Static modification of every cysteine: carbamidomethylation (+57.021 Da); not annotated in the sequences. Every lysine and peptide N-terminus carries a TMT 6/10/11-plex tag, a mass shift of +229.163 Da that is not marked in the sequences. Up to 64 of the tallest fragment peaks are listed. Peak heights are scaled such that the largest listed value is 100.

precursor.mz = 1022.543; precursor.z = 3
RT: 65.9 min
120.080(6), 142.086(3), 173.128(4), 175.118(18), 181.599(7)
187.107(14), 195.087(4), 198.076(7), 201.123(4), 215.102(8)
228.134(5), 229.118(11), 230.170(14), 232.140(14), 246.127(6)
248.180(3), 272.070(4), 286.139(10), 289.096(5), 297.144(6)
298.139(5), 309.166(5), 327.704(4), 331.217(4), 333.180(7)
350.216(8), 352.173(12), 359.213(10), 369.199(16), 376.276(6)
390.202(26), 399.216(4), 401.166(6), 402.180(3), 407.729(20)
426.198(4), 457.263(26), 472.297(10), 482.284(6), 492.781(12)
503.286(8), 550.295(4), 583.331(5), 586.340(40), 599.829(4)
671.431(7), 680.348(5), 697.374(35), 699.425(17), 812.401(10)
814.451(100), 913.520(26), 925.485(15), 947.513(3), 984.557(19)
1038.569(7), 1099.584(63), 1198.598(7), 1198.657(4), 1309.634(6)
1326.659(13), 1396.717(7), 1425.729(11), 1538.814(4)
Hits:
1. ELNIDVADVESLLVQCILDNTIHGR (99%)
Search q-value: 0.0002 | Protein: COP9 signalosome complex subunit 2 (Cops2, P61203) | Position in protein: 377-401 | Taxon: Rattus norvegicus | Precursor neutral mass: 3064.607 Da
Identified fragments: 814.451 -> b5, 1099.584 -> b8, 586.340 -> b3, 697.374 -> y6, 913.520 -> b6, 984.557 -> b7, 175.118 -> y1, 699.425 -> b4, 369.199 -> y3, 925.485 -> y8, 187.107 -> DV-CO internal, 232.140 -> y2, 230.170 -> intact tag, 1326.659 -> y11, 352.173 -> y3-NH3, 1425.729 -> y12, 229.118 -> ID internal, 286.139 -> DVA internal, 812.401 -> y7, 359.213 -> b1, 472.297 -> b2, 215.102 -> DV internal, 1396.717 -> b11-H2O, 671.431 -> a4, 1038.569 -> y9, 1198.598 -> y10, 401.166 -> DVAD internal, 482.284 -> y4, 1309.634 -> y11-NH3, 228.134 -> LN internal, 583.331 -> y5, 680.348 -> y6-NH3, 289.096 -> QC internal, 201.123 -> SL internal, 173.128 -> SL-CO internal, 1198.657 -> b9, 1538.814 -> y13, 195.087 -> HG internal, 331.217 -> a1, 402.180 -> QCI internal

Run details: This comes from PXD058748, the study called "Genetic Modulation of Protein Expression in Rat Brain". The specimen is from Rattus norvegicus. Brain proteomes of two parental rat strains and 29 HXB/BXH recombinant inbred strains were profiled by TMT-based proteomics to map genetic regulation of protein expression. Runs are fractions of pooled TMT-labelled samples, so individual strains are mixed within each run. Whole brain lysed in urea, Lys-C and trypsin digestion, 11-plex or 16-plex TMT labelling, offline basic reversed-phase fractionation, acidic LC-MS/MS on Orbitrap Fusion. Conditions of this sample: material: whole brain. enzyme=trypsin. Setup: Orbitrap Fusion, HCD.